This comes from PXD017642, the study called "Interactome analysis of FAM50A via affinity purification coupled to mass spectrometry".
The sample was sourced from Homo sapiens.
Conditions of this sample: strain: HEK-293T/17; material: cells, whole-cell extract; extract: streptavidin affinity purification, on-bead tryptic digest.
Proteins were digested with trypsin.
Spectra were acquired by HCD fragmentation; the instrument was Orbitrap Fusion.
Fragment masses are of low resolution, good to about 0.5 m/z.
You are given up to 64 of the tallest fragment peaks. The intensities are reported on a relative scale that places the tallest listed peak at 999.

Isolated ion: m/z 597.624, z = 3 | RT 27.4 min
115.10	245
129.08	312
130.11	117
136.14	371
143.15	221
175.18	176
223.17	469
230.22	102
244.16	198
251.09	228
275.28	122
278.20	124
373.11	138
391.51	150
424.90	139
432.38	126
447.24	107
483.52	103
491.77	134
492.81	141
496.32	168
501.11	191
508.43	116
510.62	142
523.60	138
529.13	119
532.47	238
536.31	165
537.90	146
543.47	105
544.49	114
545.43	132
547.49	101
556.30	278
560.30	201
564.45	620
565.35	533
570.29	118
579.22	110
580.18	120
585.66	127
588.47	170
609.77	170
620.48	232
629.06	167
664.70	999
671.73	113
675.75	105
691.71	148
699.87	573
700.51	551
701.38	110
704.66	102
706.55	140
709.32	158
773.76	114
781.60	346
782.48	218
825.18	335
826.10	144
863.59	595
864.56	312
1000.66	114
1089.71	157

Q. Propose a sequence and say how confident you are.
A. AASYAAQQHPQAAASYR (confident)

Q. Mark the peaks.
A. 664.70 -> y12 2+, 863.59 -> y8, 699.87 -> y13 2+, 136.14 -> imm. Y, 781.60 -> y14 2+, 825.18 -> y15 2+, 864.56 -> y8 13C, 115.10 -> a2, 143.15 -> b2, 501.11 -> y9 2+, 175.18 -> y1, 496.32 -> y4, 629.06 -> y11 2+, 432.38 -> y8 2+, 1000.66 -> y9, 230.22 -> b3

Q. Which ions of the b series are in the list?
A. b2 and b3.

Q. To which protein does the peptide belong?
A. RNA-binding protein 14 (RBM14, Q96PK6), residues 525 to 541.